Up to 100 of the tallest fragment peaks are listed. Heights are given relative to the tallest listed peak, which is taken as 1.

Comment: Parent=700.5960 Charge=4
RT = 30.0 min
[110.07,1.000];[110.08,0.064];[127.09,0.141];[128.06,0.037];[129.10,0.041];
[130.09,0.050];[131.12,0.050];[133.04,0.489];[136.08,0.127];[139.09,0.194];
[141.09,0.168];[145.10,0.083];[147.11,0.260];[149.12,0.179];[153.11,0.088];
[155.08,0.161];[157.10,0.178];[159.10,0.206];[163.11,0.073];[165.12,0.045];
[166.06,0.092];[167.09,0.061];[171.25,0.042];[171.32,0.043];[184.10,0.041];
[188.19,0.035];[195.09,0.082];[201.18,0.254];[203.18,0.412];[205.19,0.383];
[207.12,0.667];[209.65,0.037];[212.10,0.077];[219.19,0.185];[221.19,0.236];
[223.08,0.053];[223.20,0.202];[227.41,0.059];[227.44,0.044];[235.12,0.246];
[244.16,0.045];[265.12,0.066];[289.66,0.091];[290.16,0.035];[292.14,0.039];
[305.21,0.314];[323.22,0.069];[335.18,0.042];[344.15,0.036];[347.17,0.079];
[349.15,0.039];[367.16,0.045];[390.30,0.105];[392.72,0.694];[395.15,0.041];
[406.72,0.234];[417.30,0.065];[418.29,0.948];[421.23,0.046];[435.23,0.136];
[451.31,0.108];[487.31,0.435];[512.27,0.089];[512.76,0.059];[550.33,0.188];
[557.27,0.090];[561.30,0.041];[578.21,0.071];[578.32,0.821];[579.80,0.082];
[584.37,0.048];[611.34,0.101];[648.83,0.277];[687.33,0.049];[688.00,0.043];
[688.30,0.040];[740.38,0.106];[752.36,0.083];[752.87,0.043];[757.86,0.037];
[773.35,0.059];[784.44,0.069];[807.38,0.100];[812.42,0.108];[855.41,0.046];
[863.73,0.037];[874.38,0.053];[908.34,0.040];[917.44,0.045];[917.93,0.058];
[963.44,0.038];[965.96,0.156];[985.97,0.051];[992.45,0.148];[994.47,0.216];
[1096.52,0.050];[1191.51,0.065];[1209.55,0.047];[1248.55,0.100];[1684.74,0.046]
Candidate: (+304.21)-IC(+57.02)PHGPGYTTDGRDIDEC(+57.02)K(+304.21), probability 99%
Molecular formula: C104[13C]14H187N33[15N]2O39S2 | Mass error: -1.0 ppm | Bonds covered: 12 of 18 | Order taken from the database: P3-H4, T9-D11, G12-I15
Assignments: 110.07 = H immonium; 418.29 = b1; 578.32 = b2; 133.04 = C(cam) immonium; 648.83 = y8++; 406.72 = b4++; 994.47 = y15++; 550.33 = a2; 965.96 = y14++; 435.23 = b5++; 136.08 = Y immonium; 812.42 = b4; 451.31 = y1; 740.38 = y3; 390.30 = a1; 611.34 = y2; 807.38 = y11++; 512.27 = b7++; 752.36 = b11++; 212.10 = internal GPG; 784.44 = a4; 1191.51 = y18++; 985.97 = y15-NH3++; 687.33 = b16+++; 855.41 = y4; 917.44 = y13++

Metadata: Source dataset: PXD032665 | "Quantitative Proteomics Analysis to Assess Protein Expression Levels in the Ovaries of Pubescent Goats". Sample: Capra hircus. Recorded for this sample: strain: Anhui white goat; material: ovary; itraq mix: prepubertal and pubertal ovaries. The proteins had been digested by trypsin. Data were collected on Q Exactive HF.